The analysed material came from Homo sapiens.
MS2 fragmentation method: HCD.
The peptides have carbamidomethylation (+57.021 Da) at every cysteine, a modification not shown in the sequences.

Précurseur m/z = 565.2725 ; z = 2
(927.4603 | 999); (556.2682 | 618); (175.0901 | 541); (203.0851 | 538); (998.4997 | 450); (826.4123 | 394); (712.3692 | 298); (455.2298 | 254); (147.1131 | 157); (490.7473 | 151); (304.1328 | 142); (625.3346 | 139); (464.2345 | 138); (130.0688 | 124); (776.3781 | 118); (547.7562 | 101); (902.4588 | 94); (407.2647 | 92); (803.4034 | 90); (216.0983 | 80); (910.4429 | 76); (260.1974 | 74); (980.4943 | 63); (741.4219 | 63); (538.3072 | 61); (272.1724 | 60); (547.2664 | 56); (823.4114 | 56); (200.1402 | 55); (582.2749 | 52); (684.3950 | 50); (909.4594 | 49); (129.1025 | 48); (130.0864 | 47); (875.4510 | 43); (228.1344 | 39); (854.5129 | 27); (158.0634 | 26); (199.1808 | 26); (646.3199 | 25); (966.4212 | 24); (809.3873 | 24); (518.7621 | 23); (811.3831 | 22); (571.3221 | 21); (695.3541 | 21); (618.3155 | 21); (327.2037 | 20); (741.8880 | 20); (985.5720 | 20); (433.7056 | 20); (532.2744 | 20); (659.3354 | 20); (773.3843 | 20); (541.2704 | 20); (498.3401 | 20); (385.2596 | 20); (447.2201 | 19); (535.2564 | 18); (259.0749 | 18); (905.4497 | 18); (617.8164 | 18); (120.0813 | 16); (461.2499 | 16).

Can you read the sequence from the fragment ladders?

For precursor m/z 565.2725 and charge 2+: neutral mass 1128.530 Da.

The y series is read from the C-terminus and starts from water plus a proton (19.018):
y1 147.1131: +128.0953 = K
y2 260.1974: +113.0843 = L/I
y3 407.2647: +147.0673 = F
y4 538.3072: +131.0425 = M
y5 625.3346: +87.0274 = S
y6 712.3692: +87.0346 = S
y7 826.4123: +114.0431 = N
y8 927.4603: +101.0480 = T
y9 998.4997: +71.0394 = A
From the last y ion to the intact peptide (MH+): 131.04 = M

b ions: N-terminus first, starting mass one proton (1.007):
b2 203.0851: +202.0778 = tentatively A + M, or D + S, or T + T, order unknown
b3 304.1328: +101.0477 = T

matched_peptide = MATNSSMFLK; calculated_mass = 1128.531 Da. The steps do not tell L from I, so the letters chosen there are not shown by the ladders.

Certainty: 0.99
Explained peaks: 147.1131 y1; 260.1974 y2; 407.2647 y3; 538.3072 y4; 625.3346 y5; 712.3692 y6; 826.4123 y7; 927.4603 y8; 464.2345 y8^2; 998.4997 y9; 203.0851 b2; 304.1328 b3; 129.1025 y1-H2O; 130.0864 y1-NH3; 809.3873 y7-NH3; 909.4594 y8-H2O; 910.4429 y8-NH3; 455.2298 y8-H2O^2; 980.4943 y9-H2O; 490.7473 y9-H2O^2; 175.0901 a2; 556.2682 prec-H2O^2; 216.0983 int(TN); 120.0813 imm. F